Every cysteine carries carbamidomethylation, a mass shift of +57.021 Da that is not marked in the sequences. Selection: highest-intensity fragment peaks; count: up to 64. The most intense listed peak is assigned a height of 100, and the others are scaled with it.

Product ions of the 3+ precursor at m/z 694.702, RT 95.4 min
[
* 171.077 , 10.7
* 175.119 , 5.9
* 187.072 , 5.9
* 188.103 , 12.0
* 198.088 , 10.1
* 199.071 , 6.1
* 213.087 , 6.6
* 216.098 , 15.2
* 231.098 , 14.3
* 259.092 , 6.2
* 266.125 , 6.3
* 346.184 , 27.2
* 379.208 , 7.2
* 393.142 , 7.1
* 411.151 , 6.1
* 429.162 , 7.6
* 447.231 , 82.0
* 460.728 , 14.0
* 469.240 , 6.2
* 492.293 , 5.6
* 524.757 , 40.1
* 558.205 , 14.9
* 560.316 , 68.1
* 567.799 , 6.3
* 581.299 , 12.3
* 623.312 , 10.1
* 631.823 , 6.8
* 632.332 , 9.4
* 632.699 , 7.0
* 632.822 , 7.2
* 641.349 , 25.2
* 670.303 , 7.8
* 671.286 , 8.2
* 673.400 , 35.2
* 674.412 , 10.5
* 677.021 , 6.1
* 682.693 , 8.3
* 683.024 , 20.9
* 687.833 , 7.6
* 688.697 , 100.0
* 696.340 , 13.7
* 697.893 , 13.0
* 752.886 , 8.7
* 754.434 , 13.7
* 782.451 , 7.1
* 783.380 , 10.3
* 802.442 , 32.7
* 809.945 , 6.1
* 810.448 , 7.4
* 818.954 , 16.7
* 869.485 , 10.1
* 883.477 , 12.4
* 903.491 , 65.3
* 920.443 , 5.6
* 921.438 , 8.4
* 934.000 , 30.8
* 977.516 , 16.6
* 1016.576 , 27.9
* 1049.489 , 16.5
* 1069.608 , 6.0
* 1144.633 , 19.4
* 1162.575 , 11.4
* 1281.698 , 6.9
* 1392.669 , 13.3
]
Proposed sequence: QSTEEILHQITELITGNR, probability 99%
Modifications: none | Elemental formula: C88H148N26O32 | Backbone bonds with an ion: 16 of 17 | Source protein: Lam-1 (WBGene00098403, A0A2A6CB13) | Taxon: Pristionchus pacificus | Precursor neutral mass: 2081.084 Da | Residues the ladder does not order: G16-N17
Ion assignments: p-H2O(3+) (688.697); y(4) (447.231); y(5) (560.316); y(8) (903.491); b(9)-H2O(2+) (524.757); y(6) (673.400); y(7) (802.442); y(16)(2+) (934.000); y(9) (1016.576); y(3) (346.184); y(11)(2+) (641.349); y(10) (1144.633); y(14)(2+) (818.954); y(17)(2+) (977.516); b(9)-NH3 (1049.489); b(2) (216.098); b(5)-NH3 (558.205); TE internal (231.098); b(8)-H2O(2+) (460.728); y(13)(2+) (754.434); b(12)-H2O(2+) (696.340); b(12)-NH3 (1392.669); y(12)(2+) (697.893); y(15)(2+) (883.477); b(10)-H2O(2+) (581.299); a(2) (188.103); b(10)-NH3 (1162.575); b(2)-H2O (198.088); b(13)-H2O(2+) (752.886); b(8)-NH3 (921.438); b(6)-NH3 (671.286); b(6)-H2O (670.303); b(4)-NH3 (429.162); y(14)-NH3(2+) (810.448); LHQ internal (379.208); y(11) (1281.698); b(11)-H2O(2+) (631.823); TE-H2O internal (213.087); HQ internal (266.125); EE internal (259.092); b(2)-NH3 (199.071); y(14)-H2O(2+) (809.945); y(1) (175.119); ILHQ internal (492.293); b(8)-H2O (920.443)

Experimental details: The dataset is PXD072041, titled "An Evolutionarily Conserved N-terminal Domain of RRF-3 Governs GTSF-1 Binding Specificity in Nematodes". Organisms in this study: Caenorhabditis briggsae and Pristionchus pacificus. Cleaved with trypsin. Fragment spectra were generated by HCD and measured on Q Exactive Plus.